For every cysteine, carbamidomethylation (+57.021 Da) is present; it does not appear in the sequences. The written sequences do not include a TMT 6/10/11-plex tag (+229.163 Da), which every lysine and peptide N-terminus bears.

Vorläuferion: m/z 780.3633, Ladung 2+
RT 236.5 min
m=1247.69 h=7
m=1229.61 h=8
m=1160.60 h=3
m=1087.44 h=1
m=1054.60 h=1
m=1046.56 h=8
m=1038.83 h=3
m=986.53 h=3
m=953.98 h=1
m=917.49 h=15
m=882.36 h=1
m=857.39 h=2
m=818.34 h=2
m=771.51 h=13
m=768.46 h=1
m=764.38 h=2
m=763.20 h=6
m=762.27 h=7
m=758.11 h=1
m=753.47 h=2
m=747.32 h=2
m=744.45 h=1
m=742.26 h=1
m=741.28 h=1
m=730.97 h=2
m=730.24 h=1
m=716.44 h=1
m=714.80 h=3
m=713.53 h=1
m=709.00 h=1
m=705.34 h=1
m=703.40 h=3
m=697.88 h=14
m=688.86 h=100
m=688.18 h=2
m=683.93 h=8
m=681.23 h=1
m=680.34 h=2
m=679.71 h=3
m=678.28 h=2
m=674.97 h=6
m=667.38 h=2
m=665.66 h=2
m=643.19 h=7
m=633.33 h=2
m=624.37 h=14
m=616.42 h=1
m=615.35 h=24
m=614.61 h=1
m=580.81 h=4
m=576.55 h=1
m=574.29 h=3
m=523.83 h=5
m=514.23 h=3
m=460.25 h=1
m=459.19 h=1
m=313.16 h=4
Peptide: NMVEDVENSFF (near certain)
Modified residues: only the fixed ones
Calculated mass: 1558.7176 Da
Matched intensity: 24%
Bond coverage: 6 of 10
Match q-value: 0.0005
Source protein: Palmitoyl-protein thioesterase 1 (Ppt1, P45479)
Protein positions: 75-85
Measured neutral mass: 1558.712 Da
Specificity: one end was not made by the enzyme
Residues whose order the peaks leave open: N1-V3, D5-V6
Identified fragments:
mz,ion
313.16,y2
514.23,y4
643.19,y5
986.53,y8
574.29,b3
703.40,b4
917.49,b6
1046.56,b7
1160.60,b8
1247.69,b9
1229.61,b9-H2O
771.51,prec-H2O++

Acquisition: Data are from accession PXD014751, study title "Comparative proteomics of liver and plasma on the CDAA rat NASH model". Organism(s): Rattus norvegicus. The sample: strain: Han Wistar (RjHan:WI); time: 12 weeks on diet; diet: CDAA and CSAA animals mixed in one TMT plex. Digestion of the proteins employed trypsin. Tandem mass spectra were obtained on Orbitrap Fusion Lumos by means of CID fragmentation. MS2 resolution: low (0.5 m/z tolerance).